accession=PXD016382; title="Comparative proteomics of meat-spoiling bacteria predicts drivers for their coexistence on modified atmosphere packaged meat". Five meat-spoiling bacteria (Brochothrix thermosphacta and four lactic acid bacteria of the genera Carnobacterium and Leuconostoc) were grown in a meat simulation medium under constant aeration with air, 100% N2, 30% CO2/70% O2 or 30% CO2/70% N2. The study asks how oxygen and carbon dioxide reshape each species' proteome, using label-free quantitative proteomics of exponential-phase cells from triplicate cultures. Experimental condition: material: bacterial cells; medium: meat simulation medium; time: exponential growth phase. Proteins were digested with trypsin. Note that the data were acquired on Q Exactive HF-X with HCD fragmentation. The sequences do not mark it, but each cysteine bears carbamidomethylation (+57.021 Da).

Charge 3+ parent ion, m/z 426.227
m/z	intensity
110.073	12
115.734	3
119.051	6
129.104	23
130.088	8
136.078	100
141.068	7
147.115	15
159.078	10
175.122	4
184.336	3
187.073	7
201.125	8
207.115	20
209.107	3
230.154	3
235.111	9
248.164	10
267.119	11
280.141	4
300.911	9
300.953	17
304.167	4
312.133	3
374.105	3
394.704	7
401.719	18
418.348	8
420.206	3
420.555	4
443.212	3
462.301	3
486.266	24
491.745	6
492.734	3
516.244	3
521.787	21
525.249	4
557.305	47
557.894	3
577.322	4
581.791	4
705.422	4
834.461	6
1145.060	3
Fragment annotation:
imm(H): 110.073
y1-H2O+: 129.104
y1-NH3+: 130.088
imm(Y): 136.078
y1+: 147.115
a2+: 207.115
int AH: 209.107
y2-H2O+: 230.154
b2+: 235.111
y2+: 248.164
p-NH3+++: 420.555
b4+: 443.212
y4+: 462.301
y8++: 486.266
y9++: 521.787
y10++: 557.305
y5+: 577.322
y6+: 705.422
y7+: 834.461
Match: YAAHEKDTLTK (0.99)
Intensity explained: 66% | Bond coverage: 9 of 10 | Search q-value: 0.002 | Precursor neutral mass: 1275.659 Da | Stretches of unproven order: T8-L9